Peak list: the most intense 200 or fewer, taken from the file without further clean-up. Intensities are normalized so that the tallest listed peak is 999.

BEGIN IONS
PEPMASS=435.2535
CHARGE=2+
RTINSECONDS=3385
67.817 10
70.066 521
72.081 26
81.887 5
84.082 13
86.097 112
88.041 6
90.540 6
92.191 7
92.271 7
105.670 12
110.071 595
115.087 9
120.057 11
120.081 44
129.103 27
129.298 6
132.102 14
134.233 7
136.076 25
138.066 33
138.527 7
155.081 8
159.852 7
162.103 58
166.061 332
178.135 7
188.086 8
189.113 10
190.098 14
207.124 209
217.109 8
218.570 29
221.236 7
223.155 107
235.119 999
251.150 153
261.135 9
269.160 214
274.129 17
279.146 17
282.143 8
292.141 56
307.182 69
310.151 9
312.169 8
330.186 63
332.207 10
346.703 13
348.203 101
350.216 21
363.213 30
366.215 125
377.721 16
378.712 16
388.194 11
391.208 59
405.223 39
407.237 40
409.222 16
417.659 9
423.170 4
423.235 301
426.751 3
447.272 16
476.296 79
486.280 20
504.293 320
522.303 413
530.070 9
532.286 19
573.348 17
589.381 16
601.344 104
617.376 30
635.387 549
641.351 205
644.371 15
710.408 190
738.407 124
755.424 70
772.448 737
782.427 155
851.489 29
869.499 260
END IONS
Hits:
* PHLVGPHL: near certain, 99%
PTMs: none
Elemental formula: C41H64N12O9
Precursor mass error: +0.6 ppm
Matched intensity: 79%
Neutral mass: 868.492 Da
Order not fixed by the main ion series: none
Assignments:
| m/z | ion |
|---|---|
| 70.066 | Imm-P |
| 72.081 | Imm-V |
| 86.097 | Imm-L/I |
| 110.071 | Imm-H |
| 132.102 | y1 |
| 155.081 | int GP |
| 207.124 | a2 |
| 217.109 | b2-H2O |
| 235.119 | b2 |
| 251.150 | y2-H2O |
| 269.160 | y2 |
| 292.141 | int GPH |
| 348.203 | b3 |
| 350.216 | int HLV |
| 366.215 | y3 |
| 391.208 | int VGPH |
| 405.223 | y4-H2O |
| 407.237 | int HLVG |
| 423.235 | y4 |
| 447.272 | b4 |
| 476.296 | a5 |
| 486.280 | b5-H2O |
| 504.293 | b5 |
| 522.303 | y5 |
| 573.348 | a6 |
| 601.344 | b6 |
| 635.387 | y6 |
| 710.408 | a7 |
| 738.407 | b7 |
| 772.448 | y7 |
| 869.499 | prec |

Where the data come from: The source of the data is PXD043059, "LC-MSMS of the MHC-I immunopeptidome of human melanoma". Sample species: Homo sapiens. No protease digestion was performed before the peptides were measured. Instrument: orbitrap.